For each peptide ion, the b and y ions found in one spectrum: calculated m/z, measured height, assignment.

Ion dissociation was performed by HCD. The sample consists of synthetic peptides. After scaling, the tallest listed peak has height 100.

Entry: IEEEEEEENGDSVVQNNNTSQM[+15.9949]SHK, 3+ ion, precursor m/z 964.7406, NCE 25
243.1339 81 b2
372.1765 14 b3
501.2191 19 b4
652.7860 59 y11^2+
702.3203 15 y12^2+
881.3947 17 y16^2+
938.4161 70 y17^2+
1002.9374 52 y18^2+
1067.4587 74 y19^2+
1131.9800 59 y20^2+
1196.5013 71 y21^2+
1261.0226 45 y22^2+
1304.5648 18 y11
1325.5439 100 y23^2+
1390.0652 22 y24^2+

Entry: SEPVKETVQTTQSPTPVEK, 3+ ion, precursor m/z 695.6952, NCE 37
147.1128 33 y1
217.0819 40 b2
276.1554 20 y2
314.1347 6 b3
335.6921 5 y6^2+
375.2238 13 y3
472.2766 100 y4
573.3243 10 y5
670.3770 51 y6
757.4091 51 y7
771.3883 12 b7
870.4567 7 b8
885.4677 13 y8
886.4755 9 y16^2+
986.5153 16 y9
1087.5630 11 y10

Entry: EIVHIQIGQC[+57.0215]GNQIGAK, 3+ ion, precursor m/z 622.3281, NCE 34
147.1128 30 y1
218.1499 17 y2
240.1343 2 b4^2+
243.1339 7 b2
275.1714 82 y3
342.2024 2 b3
360.7056 3 b6^2+
388.2554 44 y4
424.2082 12 y8^2+
445.7584 2 b8^2+
479.2613 54 b4
516.3140 14 y5
592.3453 51 b5
630.3569 22 y6
687.3784 100 y7
720.4039 87 b6
739.3644 2 b13^2+
833.4880 26 b7
847.4091 97 y8
890.5094 25 b8
975.4677 9 y9
1018.5680 11 b9
1032.4891 26 y10

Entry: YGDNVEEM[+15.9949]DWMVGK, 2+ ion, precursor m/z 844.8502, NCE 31
147.1128 11 y1
204.1343 100 y2
221.0921 23 b2
303.2027 66 y3
336.1190 28 b3
434.2432 40 y4
450.1619 31 b4
549.2303 27 b5
620.3225 25 y5
882.3848 9 y7
1140.4700 73 y9
1239.5385 8 y10

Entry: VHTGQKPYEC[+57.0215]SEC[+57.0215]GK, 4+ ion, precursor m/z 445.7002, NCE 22
147.1128 5 y1
182.5861 3 y3^2+
204.1343 13 y2
237.1346 20 b2
247.1074 4 y4^2+
262.1348 1 b5^2+
290.6234 8 y5^2+
326.1823 3 b6^2+
338.1823 10 b3
347.5102 9 b9^3+
364.1649 76 y3
370.6387 13 y6^2+
395.2037 1 b4
400.8537 4 b10^3+
456.2403 31 b8^2+
472.8786 2 b12^3+
493.2075 55 y4
520.7616 100 b9^2+
523.2623 12 b5
565.2181 5 y9^2+
580.2396 76 y5
600.7770 49 b10^2+
629.2656 2 y10^2+
644.2930 22 b11^2+
651.3573 2 b6
708.8143 6 b12^2+
740.2702 15 y6

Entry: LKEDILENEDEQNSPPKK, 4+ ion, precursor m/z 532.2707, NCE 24
147.1128 5 y1
235.1603 3 y4^2+
242.1863 6 b2
243.6316 3 b4^2+
275.2078 1 y2
278.6763 2 y5^2+
300.1736 5 b5^2+
335.6978 1 y6^2+
348.1770 1 y9^3+
356.7156 10 b6^2+
371.2289 1 b3
372.2605 3 y3
391.1912 1 y10^3+
399.7271 4 y7^2+
421.2369 11 b7^2+
429.2055 8 y11^3+
464.2484 9 y8^2+
469.3133 19 y4
472.2197 4 y12^3+
478.2584 3 b8^2+
486.2558 21 b4
509.9144 14 y13^3+
521.7618 38 y9^2+
542.7797 3 b9^2+
547.6091 1 y14^3+
556.3453 5 y5
586.2831 26 y10^2+
599.3399 83 b5
600.2932 3 b10^2+
628.9656 1 y16^3+
643.3046 100 y11^2+
660.6567 1 b17^3+
664.8145 1 b11^2+
670.3882 6 y6
671.6639 5 y17^3+
707.8259 91 y12^2+
712.4240 26 b6
728.8438 1 b12^2+
764.3679 15 y13^2+
798.4468 3 y7
820.9099 1 y14^2+
841.4666 8 b7
878.4234 1 y15^2+
927.4894 2 y8
955.5095 1 b8
1042.5164 3 y9
1171.5590 1 y10

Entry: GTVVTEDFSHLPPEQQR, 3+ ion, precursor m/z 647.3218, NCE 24
159.0764 6 b2
175.1190 1 y1
258.1448 9 b3
357.2133 8 b4
377.6957 12 y6^2+
458.2609 1 b5
502.7672 1 y8^2+
537.2485 1 b10^2+
546.2833 1 y9^2+
560.2787 1 y4
619.8174 5 y10^2+
642.3170 5 b12^2+
657.3315 7 y5
677.3309 11 y11^2+
741.8522 19 y12^2+
754.3842 29 y6
755.3646 9 b14^2+
792.3761 100 y13^2+
841.9103 81 y14^2+
867.4683 3 y7
891.4445 21 y15^2+
1186.5739 2 b11

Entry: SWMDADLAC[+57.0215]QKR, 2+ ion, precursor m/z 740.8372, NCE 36
175.1190 30 y1
274.1186 100 b2
303.2139 6 y2
388.2158 4 y6^2+
405.1591 1 b3
431.2725 7 y3
445.7293 2 y7^2+
481.2478 7 y8^2+
520.1860 2 b4
538.7613 5 y9^2+
591.3032 20 y4
604.2816 8 y10^2+
662.3403 38 y5
775.4243 61 y6
890.4512 37 y7
961.4884 48 y8
1076.5153 66 y9
1207.5558 59 y10

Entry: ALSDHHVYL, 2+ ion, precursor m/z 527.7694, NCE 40
132.1019 26 y1
185.1284 47 b2
272.1605 4 b3
295.1652 50 y2
331.1562 14 b6^2+
380.6905 5 b7^2+
387.1874 2 b4
392.1928 1 y6^2+
435.7089 4 y7^2+
492.2509 2 y8^2+
524.2463 41 b5
531.2925 21 y4
661.3052 100 b6
668.3515 13 y5
760.3737 27 b7
783.3784 1 y6
870.4105 14 y7
923.4370 3 b8

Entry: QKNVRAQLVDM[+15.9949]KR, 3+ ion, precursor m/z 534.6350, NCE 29
175.1190 17 y1
225.6283 7 y3^2+
257.1608 2 b2
283.1418 4 y4^2+
303.2139 2 y2
332.6760 6 y5^2+
349.2088 4 b6^2+
371.2037 3 b3
389.2180 6 y6^2+
413.2381 1 b7^2+
450.2493 11 y3
453.2473 7 y7^2+
469.7802 3 b8^2+
470.2722 1 b4
488.7658 1 y8^2+
519.3143 2 b9^2+
565.2762 29 y4
566.8164 23 y9^2+
576.8278 2 b10^2+
616.3506 19 y10^2+
664.3447 21 y5
673.3721 100 y11^2+
737.4196 13 y12^2+
777.4287 9 y6
905.4873 1 y7
976.5244 2 y8

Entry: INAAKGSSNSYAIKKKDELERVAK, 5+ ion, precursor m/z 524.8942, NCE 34
147.1128 56 y1
159.1128 8 y3^2+
218.1499 11 y2
228.1343 43 b2
237.1634 3 y4^2+
299.1714 7 b3
317.2183 5 y3
358.2267 9 y6^2+
370.2085 3 b4
422.7480 17 y7^2+
448.6050 8 y11^3+
473.3195 12 y4
480.2614 14 y8^2+
486.2997 14 y12^3+
498.3035 13 b5
509.9788 32 y13^3+
544.3090 32 y9^2+
564.3332 32 y14^3+
592.9916 4 b17^3+
593.3439 26 y15^3+
608.3564 69 y10^2+
631.3582 10 y16^3+
642.3569 4 b7
660.3688 14 y17^3+
672.4039 83 y11^2+
689.3795 13 y18^3+
708.3867 57 y19^3+
715.4461 16 y6
728.9459 51 y12^2+
751.0850 30 y20^3+
764.4645 100 y13^2+
774.7640 16 y21^3+
798.4431 9 y22^3+
825.4503 5 b23^3+
844.4887 19 y7
845.9962 28 y14^2+
889.5121 19 y15^2+
946.5336 8 y16^2+
959.5156 29 y8
990.0496 13 y17^2+
1062.0764 15 y19^2+
1087.6106 22 y9
1215.7056 13 y10

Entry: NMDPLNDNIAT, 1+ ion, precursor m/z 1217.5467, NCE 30
246.0907 90 b2
361.1176 100 b3
458.1704 88 b4
571.2545 58 b5
685.2974 50 b6
800.3243 75 b7
857.4363 82 y8
914.3672 86 b8
1027.4513 78 b9

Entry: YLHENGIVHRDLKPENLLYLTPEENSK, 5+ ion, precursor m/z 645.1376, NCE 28
147.1128 3 y1
234.1448 2 y2
277.1547 4 b2
348.1878 5 y3
352.1665 79 y6^2+
402.6903 9 y7^2+
414.2136 6 b3
477.2303 10 y4
532.2696 2 b9^2+
543.2562 2 b4
558.3021 3 b14^3+
601.3163 2 b15^3+
606.2729 12 y5
639.3306 12 b16^3+
667.8336 3 b11^2+
668.3492 5 y17^3+
677.0253 19 b17^3+
703.3257 100 y6
714.3206 2 b6
714.7200 34 b18^3+
724.3757 5 b12^2+
769.0745 44 b19^3+
788.4232 5 b13^2+
804.3734 13 y7
806.7691 16 b20^3+
840.4517 5 b21^3+
901.4708 3 b15^2+
917.4575 4 y8
1015.0343 2 b17^2+
1071.5764 5 b18^2+
1153.1080 3 b19^2+

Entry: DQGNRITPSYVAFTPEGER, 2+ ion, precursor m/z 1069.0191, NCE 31
175.1190 18 y1
244.0928 2 b2
361.1830 22 y3
571.2583 9 b5
587.2784 9 y5
688.3260 4 y6
785.3900 4 b7
835.3945 2 y7
906.4316 5 y8
947.4763 2 y17^2+
1011.5056 100 y18^2+
1255.5953 3 y11
1302.6437 2 b12
1352.6481 9 y12
1449.7122 3 b13
1453.6958 5 y13
1550.7598 4 b14
1566.7799 4 y14
1776.8551 2 b16